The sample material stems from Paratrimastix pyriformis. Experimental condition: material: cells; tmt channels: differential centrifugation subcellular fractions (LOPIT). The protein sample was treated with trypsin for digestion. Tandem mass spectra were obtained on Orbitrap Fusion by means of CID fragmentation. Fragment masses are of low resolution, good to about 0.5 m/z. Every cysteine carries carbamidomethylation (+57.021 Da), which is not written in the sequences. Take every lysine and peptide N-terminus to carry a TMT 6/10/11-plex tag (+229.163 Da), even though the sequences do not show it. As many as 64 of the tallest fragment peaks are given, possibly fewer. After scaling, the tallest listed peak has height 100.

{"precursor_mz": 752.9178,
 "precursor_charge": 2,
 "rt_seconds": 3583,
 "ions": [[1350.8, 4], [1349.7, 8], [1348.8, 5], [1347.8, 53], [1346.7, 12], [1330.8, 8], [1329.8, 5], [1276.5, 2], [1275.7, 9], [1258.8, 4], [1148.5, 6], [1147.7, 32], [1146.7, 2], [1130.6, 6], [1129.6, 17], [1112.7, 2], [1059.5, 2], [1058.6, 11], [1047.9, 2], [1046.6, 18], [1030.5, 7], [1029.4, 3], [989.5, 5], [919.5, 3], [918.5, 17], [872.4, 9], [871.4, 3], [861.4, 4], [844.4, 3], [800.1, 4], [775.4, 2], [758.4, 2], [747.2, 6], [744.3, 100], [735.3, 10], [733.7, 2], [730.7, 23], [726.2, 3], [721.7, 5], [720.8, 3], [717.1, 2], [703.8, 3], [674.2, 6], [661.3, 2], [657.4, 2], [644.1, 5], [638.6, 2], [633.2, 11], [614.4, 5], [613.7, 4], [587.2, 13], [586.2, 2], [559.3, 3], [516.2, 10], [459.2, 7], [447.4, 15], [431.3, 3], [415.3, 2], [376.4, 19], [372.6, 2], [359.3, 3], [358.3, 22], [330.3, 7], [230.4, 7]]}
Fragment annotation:
y1	376.4
y2	447.4
y3	633.2
y5	861.4
y6	918.5
y7	989.5
y8	1046.6
y9	1147.7
b1	358.3
b2	459.2
b3	516.2
b4	587.2
b6	758.4
b7	872.4
b8	1058.6
b9	1129.6
b9-NH3	1112.7
a1	330.3
a4	559.3
parent-H2O(2+)	744.3
y6 M+1	919.5
b8 M+1	1059.5
y9 M+1	1148.5
Potential peptides:
1. QTGAGNNWAK | 0.99
Mods: only the fixed ones
Molecular formula: C60[13C]8H107N17[15N]2O19
Theoretical neutral mass: 1503.8200 Da
Intensity explained: 58%
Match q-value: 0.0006
Peptide ends: one end was not made by the enzyme
Order not shown by the fragments: none